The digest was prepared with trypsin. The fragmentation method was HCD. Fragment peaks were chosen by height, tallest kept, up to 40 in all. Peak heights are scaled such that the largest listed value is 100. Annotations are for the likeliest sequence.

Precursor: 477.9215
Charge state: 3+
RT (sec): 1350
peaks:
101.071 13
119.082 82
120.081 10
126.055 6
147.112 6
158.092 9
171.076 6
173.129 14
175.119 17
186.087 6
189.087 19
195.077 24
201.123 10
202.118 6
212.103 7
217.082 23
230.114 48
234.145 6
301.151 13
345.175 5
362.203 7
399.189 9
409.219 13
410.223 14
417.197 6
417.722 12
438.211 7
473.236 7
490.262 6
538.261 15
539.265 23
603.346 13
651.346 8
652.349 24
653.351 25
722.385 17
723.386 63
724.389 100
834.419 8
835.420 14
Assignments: y1+ 147.112 | y2+ 234.145 | y3+ 362.203 | y4+ 490.262 | y5+ 603.346 | b2+ 217.082 | b4+ 417.197 | y3-NH3+ 345.175 | y4-NH3+ 473.236 | b4-H2O+ 399.189 | a2+ 189.087 | imm Q 101.071
ID: SEVTVNAQLQQSK - high, 90%
Modifications: none
Chemical formula: C59H102N18O23
Theoretical neutral mass: 1430.7365 Da
Error: +4.3 ppm
Bonds covered: 7 of 12